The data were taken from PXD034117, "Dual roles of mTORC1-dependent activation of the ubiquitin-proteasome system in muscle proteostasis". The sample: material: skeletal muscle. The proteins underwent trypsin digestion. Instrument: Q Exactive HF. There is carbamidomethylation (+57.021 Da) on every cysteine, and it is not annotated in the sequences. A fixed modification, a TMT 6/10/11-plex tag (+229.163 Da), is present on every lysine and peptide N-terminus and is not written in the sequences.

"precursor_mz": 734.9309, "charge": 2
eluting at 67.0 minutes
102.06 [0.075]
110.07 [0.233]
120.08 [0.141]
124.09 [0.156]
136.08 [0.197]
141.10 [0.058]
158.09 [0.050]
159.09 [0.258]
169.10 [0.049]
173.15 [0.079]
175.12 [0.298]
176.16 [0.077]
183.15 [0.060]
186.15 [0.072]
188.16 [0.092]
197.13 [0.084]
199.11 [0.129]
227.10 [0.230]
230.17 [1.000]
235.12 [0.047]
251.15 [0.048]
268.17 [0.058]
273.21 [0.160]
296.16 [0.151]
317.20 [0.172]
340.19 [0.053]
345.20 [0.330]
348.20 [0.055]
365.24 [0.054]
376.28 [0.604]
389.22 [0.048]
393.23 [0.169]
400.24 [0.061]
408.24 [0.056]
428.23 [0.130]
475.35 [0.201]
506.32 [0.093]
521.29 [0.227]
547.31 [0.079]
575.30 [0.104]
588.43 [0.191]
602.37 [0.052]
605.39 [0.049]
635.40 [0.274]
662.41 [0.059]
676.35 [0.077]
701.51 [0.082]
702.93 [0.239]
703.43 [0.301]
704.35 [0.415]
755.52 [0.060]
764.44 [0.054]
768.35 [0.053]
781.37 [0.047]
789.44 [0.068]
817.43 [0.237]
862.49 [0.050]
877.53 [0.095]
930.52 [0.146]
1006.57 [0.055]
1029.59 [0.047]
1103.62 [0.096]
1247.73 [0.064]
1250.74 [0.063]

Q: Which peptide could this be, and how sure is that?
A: {"DM(ox)FEILVK": "high"}

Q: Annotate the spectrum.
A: 102.06 is imm E | 120.08 is imm F | 230.17 is whole tag | 317.20 is a1 | 345.20 is b1 | 376.28 is y1 | 428.23 is b2-CH4SO | 475.35 is y2 | 575.30 is b3-CH4SO | 588.43 is y3 | 701.51 is y4 | 702.93 is precursor-CH4SO^2 | 703.43 is precursor-CH4SO^2+i | 704.35 is b4-CH4SO | 768.35 is b4 | 817.43 is b5-CH4SO | 930.52 is b6-CH4SO | 1029.59 is b7-CH4SO